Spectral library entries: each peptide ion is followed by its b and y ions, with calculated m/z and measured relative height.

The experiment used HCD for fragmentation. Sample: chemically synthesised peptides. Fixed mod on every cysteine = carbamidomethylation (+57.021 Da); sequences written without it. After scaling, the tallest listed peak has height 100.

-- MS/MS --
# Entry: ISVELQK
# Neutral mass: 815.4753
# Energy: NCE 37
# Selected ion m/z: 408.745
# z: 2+
idx          Peak m/z     I            assignment
===================================================
1            147.113      100          y1
2            201.123      38           b2
3            275.171      37           y2
4            388.255      20           y3
5            517.298      15           y4
6            703.398      31           y6

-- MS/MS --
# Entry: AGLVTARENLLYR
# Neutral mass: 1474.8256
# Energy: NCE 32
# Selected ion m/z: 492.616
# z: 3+
idx          Peak m/z     I            assignment
===================================================
1            129.066      3            b2
2            175.119      6            y1
3            242.150      14           b3
4            338.182      2            y2
5            341.218      1            b4
6            451.266      3            y3
7            482.272      2            y7 2+
8            513.291      1            b10 2+
9            513.303      1            b6
10           517.791      13           y8 2+
11           564.350      1            y4
12           568.315      100          y9 2+
13           617.849      87           y10 2+
14           674.391      14           y11 2+
15           678.393      2            y5
16           702.902      32           y12 2+
17           798.447      2            b8
18           807.436      3            y6
19           912.490      1            b9

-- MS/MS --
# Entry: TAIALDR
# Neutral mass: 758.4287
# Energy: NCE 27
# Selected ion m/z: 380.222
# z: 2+
idx          Peak m/z     I            assignment
===================================================
1            173.092      46           b2
2            175.119      19           y1
3            286.176      9            b3
4            290.146      4            y2
5            294.179      13           y5 2+
6            329.698      2            y6 2+
7            357.213      3            b4
8            403.230      26           y3
9            474.267      93           y4
10           587.351      100          y5
11           658.388      16           y6

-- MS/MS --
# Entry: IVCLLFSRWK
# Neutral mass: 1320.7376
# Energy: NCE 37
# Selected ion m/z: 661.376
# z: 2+
idx          Peak m/z     I            assignment
===================================================
1            147.113      16           y1
2            213.160      29           b2
3            333.192      5            y2
4            373.190      63           b3
5            418.742      6            y6 2+
6            486.274      6            b4
7            489.293      6            y3
8            555.300      12           y8 2+
9            576.325      32           y4
10           604.834      4            y9 2+
11           723.394      84           y5
12           836.478      100          y6
13           949.562      61           y7
14           989.560      4            b8
15           1109.592     95           y8
16           1208.661     14           y9